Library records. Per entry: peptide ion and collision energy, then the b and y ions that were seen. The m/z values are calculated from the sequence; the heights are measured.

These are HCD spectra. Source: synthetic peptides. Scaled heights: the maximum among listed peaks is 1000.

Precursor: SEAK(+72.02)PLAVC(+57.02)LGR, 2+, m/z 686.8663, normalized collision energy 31
1085.6135   13 (y9);
868.4775   98 (b8);
604.3235   3 (y5);
585.2878   50 (b5);
543.3104   8 (y9++);
514.7577   35 (b9++);
488.2351   318 (b4);
443.2524   5 (y8++);
434.7424   18 (b8++);
394.7260   2 (y7++);
385.2082   13 (b7++);
345.2245   79 (y3);
288.1190   358 (b3);
232.1404   93 (y2);
217.0819   1000 (b2);
175.1190   269 (y1)

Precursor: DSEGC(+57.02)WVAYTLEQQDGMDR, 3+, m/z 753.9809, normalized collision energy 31
1525.6952   3 (y13);
1426.6267   91 (y12);
1411.5835   17 (b12);
1355.5896   130 (y11);
1282.5409   5 (b11);
1192.5262   264 (y10);
1169.4568   65 (b10);
1091.4786   341 (y9);
1068.4092   86 (b9);
978.3945   1000 (y8);
905.3458   400 (b8);
856.3909   29 (y14++);
849.3519   861 (y7);
834.3087   233 (b7);
763.3512   19 (y13++);
735.2403   170 (b6);
721.2933   650 (y6);
713.8170   11 (y12++);
593.2348   709 (y5);
549.1609   79 (b5);
546.2429   97 (y9++);
489.7009   29 (y8++);
478.2079   921 (y4);
425.1796   101 (y7++);
421.1864   205 (y3);
389.1303   152 (b4);
332.1089   75 (b3);
297.1210   23 (y5++);
290.1459   287 (y2);
203.0663   281 (b2);
175.1190   818 (y1)

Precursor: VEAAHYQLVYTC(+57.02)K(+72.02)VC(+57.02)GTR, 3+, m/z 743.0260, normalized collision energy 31
1315.6133   8 (y10);
1275.6368   20 (b11);
1174.5891   185 (b10);
1011.5258   534 (b9);
976.4557   26 (b16++);
912.4574   1000 (b8);
799.3734   417 (b7);
778.8816   120 (y12++);
714.8524   19 (y11++);
671.3148   151 (b6);
608.7761   26 (y9++);
592.2872   139 (y5);
508.2514   188 (b5);
506.2665   72 (b9++);
456.7323   141 (b8++);
400.1903   94 (b7++);
396.7053   17 (y6++);
371.1925   33 (b4);
336.1610   22 (b6++);
333.1881   327 (y3);
229.1183   533 (b2);
175.1190   624 (y1)

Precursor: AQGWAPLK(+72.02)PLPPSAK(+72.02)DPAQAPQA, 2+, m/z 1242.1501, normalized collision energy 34
924.4938   126 (b8);
682.3519   149 (y7);
443.2037   96 (b4);
386.2034   229 (y4);
315.1663   1000 (y3);
257.1244   95 (b3);
218.1135   183 (y2);
200.1030   284 (b2)

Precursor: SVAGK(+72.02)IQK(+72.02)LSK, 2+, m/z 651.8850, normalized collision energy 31
1116.6624   459 (y9);
1045.6252   210 (y8);
988.6037   57 (y7);
956.5411   18 (b8);
788.4876   402 (y6);
675.4036   385 (y5);
558.8348   15 (y9++);
547.3450   288 (y4);
378.7162   15 (b7++);
347.2289   239 (y3);
258.1448   376 (b3);
234.1448   367 (y2);
187.1077   1000 (b2);
147.1128   504 (y1)

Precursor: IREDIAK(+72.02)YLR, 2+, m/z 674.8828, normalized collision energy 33
1174.6466   293 (b9);
1079.5731   942 (y8);
1061.5626   610 (b8);
950.5306   348 (y7);
898.4993   452 (b7);
835.5036   981 (y6);
722.4196   466 (y5);
698.3832   215 (b6);
651.3824   178 (y4);
627.3461   69 (b5);
618.3408   137 (y9++);
514.2620   1000 (b4);
451.2664   186 (y3);
449.7533   166 (b7++);
399.2350   68 (b3);
288.2030   193 (y2);
270.1924   154 (b2);
175.1190   989 (y1)

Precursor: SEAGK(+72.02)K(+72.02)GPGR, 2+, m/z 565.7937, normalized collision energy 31
914.5054   840 (y8);
899.4469   2 (b8);
843.4683   616 (y7);
786.4468   235 (y6);
745.3727   84 (b6);
586.3307   777 (y5);
545.2566   59 (b5);
478.7378   7 (b9++);
457.7563   355 (y8++);
422.2378   126 (y7++);
393.7271   160 (y6++);
386.2146   1000 (y4);
329.1932   585 (y3);
293.6690   22 (y5++);
288.1190   204 (b3);
232.1404   344 (y2);
217.0819   962 (b2);
175.1190   643 (y1)

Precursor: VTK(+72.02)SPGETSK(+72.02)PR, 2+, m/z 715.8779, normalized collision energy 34
1331.6802   11 (y11);
1230.6324   95 (y10);
1030.5164   476 (y9);
943.4843   1000 (y8);
846.4316   109 (y7);
789.4101   40 (y6);
771.3883   7 (b7);
660.3675   107 (y5);
615.8199   8 (y10++);
559.3198   46 (y4);
515.7618   24 (y9++);
488.2715   39 (b4);
472.2878   16 (y3);
472.2458   121 (y8++);
401.2395   47 (b3);
272.1717   69 (y2);
201.1234   34 (b2);
175.1190   48 (y1)

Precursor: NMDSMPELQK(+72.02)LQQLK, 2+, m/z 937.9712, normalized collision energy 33
1629.8517   64 (y13);
1514.8247   55 (y12);
1427.7926   53 (y11);
1296.7522   1000 (y10);
1199.6995   57 (y9);
1070.6569   103 (y8);
957.5728   85 (y7);
829.5142   157 (y6);
714.4000   18 (y11++);
648.8797   97 (y10++);
629.3981   156 (y5);
579.1901   21 (b5);
516.3140   115 (y4);
448.1497   228 (b4);
388.2554   42 (y3);
361.1176   133 (b3);
260.1969   45 (y2);
246.0907   342 (b2);
147.1128   84 (y1)

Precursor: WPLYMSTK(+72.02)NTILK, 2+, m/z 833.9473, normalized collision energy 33
1270.6711   637 (y10);
1107.6078   613 (y9);
976.5673   633 (y8);
588.3715   310 (y5);
397.2234   412 (b3);
284.1393   394 (b2);
260.1969   313 (y2);
147.1128   1000 (y1)